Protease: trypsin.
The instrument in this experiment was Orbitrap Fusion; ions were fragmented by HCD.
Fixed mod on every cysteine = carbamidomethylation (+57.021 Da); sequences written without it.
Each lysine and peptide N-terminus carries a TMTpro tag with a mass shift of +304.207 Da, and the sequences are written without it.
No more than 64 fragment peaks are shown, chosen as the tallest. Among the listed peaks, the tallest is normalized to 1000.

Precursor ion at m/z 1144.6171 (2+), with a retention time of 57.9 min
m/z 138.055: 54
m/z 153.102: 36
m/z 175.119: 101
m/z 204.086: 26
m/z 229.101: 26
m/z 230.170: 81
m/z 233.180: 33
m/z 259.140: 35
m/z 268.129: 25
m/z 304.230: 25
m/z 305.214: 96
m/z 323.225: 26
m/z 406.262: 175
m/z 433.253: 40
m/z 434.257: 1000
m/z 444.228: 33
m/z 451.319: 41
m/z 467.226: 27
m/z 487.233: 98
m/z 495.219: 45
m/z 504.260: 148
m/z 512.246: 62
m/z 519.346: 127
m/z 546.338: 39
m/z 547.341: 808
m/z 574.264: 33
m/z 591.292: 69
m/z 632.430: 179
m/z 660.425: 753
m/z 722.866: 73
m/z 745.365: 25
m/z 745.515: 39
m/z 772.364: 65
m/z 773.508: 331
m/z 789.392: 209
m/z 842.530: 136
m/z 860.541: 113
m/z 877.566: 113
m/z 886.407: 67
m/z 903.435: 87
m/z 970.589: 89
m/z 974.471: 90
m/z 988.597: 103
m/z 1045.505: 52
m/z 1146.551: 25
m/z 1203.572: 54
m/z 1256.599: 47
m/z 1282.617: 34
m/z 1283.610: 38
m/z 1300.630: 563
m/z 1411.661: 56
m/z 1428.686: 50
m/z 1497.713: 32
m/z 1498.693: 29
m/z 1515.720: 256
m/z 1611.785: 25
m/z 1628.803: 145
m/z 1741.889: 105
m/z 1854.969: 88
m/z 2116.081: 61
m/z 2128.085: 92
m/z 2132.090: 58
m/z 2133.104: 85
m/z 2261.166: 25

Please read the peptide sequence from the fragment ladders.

Precursor m/z 1144.6171, charge 2+, neutral mass 2287.220 Da.

We read the y series from the C-terminus, starting from water plus a proton (19.018):
y1 175.119: +156.101 = R
y ion 504.260: +329.141 = a gap that this step does not resolve
y ion 591.292: +87.032 = S
y ion 789.392: +198.100 = possibly P + T (order not shown)
y ion 903.435: +114.043 = N
y ion 974.471: +71.036 = A
y ion 1045.505: +71.034 = A
y ion 1146.551: +101.046 = T
y ion 1203.572: +57.021 = G
y ion 1300.630: +97.058 = P
y ion 1428.686: +128.056 = Q
y ion 1515.720: +87.034 = S
y ion 1628.803: +113.083 = L/I
y ion 1741.889: +113.086 = L/I
y ion 1854.969: +113.080 = L/I
Beyond the last y ion, up to the whole peptide (MH+): 433.26 = E with the terminal +304.21

b series, N-terminal end first, starting from the mass of a proton (1.007):
b1 434.257: +433.250 = E with the terminal +304.21
b2 547.341: +113.084 = L/I
b3 660.425: +113.084 = L/I
b4 773.508: +113.083 = L/I
b5 860.541: +87.033 = S
b6 988.597: +128.056 = Q

Reading, N- to C-terminus: ELLLSQPGTAAN{198.100}S{329.141}R (unresolved stretches are given as masses). Read L as L or I.

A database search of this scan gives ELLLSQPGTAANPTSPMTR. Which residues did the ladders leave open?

Gap 198.100 -> PT (198.100)
Gap 329.141 -> PMT (329.141)
Its calculated mass is 2287.217 Da, and the precursor gives 2287.220.

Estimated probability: 0.99
Interpreted peaks:
ion	m/z
y1	175.119
y4	504.260
y5	591.292
y7	789.392
y8	903.435
y9	974.471
y10	1045.505
y11	1146.551
y12	1203.572
y13	1300.630
y14	1428.686
y15	1515.720
y16	1628.803
y17	1741.889
y18	1854.969
b1	434.257
b2	547.341
b3	660.425
b4	773.508
b5	860.541
b6	988.597
y2-NH3	259.140
y4-NH3	487.233
y5-NH3	574.264
y7-NH3	772.364
y8-NH3	886.407
y13-H2O	1282.617
y13-NH3	1283.610
y14-NH3	1411.661
y15-H2O	1497.713
y15-NH3	1498.693
y16-NH3	1611.785
b5-H2O	842.530
b6-H2O	970.589
a1	406.262
a2	519.346
a3	632.430
a4	745.515
int PM	229.101
int PGTAAN	512.246
cleaved tag	305.214